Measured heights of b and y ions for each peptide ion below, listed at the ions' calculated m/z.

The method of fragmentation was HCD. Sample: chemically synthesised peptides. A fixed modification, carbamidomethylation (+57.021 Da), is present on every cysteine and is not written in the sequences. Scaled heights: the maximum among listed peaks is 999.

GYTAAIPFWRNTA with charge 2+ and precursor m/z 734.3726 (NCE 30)
322.140	70	b3
393.177	40	b4
461.247	60	y4
464.214	170	b5
577.298	40	b6
891.447	999	y7
1004.531	130	y8
1075.568	70	y9
1146.605	40	y10

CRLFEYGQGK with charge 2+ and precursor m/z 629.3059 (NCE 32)
147.113	280	y1
204.134	999	y2
317.139	160	b2
332.193	110	y3
353.671	50	b5^2+
389.214	320	y4
430.223	80	b3
435.202	30	b6^2+
463.713	70	b7^2+
549.291	100	y9^2+
552.278	320	y5
556.253	60	b9^2+
577.292	240	b4
681.320	90	y6
706.334	979	b5
828.389	90	y7
869.397	440	b6
926.419	629	b7
941.473	100	y8
1054.477	589	b8
1111.499	300	b9

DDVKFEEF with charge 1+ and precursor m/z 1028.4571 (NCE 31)
231.061	250	b2
295.129	90	y2
330.130	360	b3
458.225	170	b4
605.293	999	b5
699.335	390	y5
734.336	500	b6
798.403	170	y6
863.378	180	b7

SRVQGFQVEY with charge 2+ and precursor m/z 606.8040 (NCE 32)
182.081	370	y1
244.140	40	b2
311.124	40	y2
338.182	80	b6^2+
343.209	40	b3
402.212	110	b7^2+
451.746	60	b8^2+
471.267	150	b4
528.289	160	b5
675.357	400	b6
803.416	999	b7
902.484	509	b8
1031.527	310	b9

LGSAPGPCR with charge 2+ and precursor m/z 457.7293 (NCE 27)
171.113	90	b2
175.119	10	y1
258.145	120	b3
293.642	440	y5^2+
329.182	40	b4
432.202	30	y3
489.224	80	y4
586.277	999	y5
657.314	60	y6
744.346	100	y7
801.367	160	y8

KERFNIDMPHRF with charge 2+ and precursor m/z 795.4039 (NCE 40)
166.086	60	y1
258.145	40	b2
322.187	150	y2
414.246	190	b3
452.238	100	b7^2+
459.246	40	y3
517.758	70	b8^2+
556.299	210	y4
634.814	60	b10^2+
666.835	90	y10^2+
675.357	100	b5
687.340	859	y5
788.441	70	b6
802.366	80	y6
903.468	999	b7
1029.493	150	y8
1034.509	170	b8
1176.562	70	y9

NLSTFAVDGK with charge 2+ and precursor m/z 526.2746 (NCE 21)
204.134	30	y2
228.134	470	b2
315.166	50	b3
319.161	50	y3
418.230	20	y4
469.253	20	y9^2+
489.267	60	y5
636.335	100	y6
737.383	190	y7
824.415	999	y8
937.499	10	y9

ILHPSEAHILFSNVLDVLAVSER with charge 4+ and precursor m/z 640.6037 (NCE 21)
175.119	30	y1
281.153	10	y5^2+
304.162	80	y2
337.695	130	y6^2+
364.234	40	b3
387.229	50	y7^2+
391.194	290	y3
443.233	10	b8^2+
444.743	10	y8^2+
487.261	20	b13^3+
490.262	599	y4
499.775	10	b9^2+
501.285	30	y9^2+
520.284	120	b14^3+
556.317	20	b10^2+
557.979	130	b15^3+
561.299	999	y5
596.321	310	b16^3+
629.344	430	b17^3+
629.851	20	b11^2+
667.039	280	b18^3+
673.367	20	b12^2+
674.383	490	y6
690.718	160	b19^3+
723.740	30	b20^3+
730.388	390	b13^2+
752.751	20	b21^3+
773.452	90	y7
779.922	689	b14^2+
781.433	90	y14^2+
836.464	100	b15^2+
837.975	20	y15^2+
885.458	10	b8
888.479	270	y8
893.978	799	b16^2+
943.512	420	b17^2+
1000.054	30	b18^2+
1001.563	40	y9
1035.573	30	b19^2+

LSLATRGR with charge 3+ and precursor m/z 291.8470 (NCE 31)
175.119	100	y1
201.123	170	b2
232.140	50	y2
245.148	20	y4^2+
280.667	140	y5^2+
337.209	360	y6^2+
380.725	999	y7^2+
489.289	20	y4
560.326	70	y5

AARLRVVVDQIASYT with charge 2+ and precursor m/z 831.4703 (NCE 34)
120.066	10	y1
143.081	10	b2
283.129	60	y2
299.183	30	b3
383.756	30	b7^2+
433.290	30	b8^2+
490.804	999	b9^2+
554.833	280	b10^2+
568.368	10	b5
611.375	110	b11^2+
646.893	140	b12^2+
682.341	20	y6
690.410	150	b13^2+
771.941	60	b14^2+
865.573	10	b8
980.600	80	b9
1108.659	20	b10
1363.758	10	y12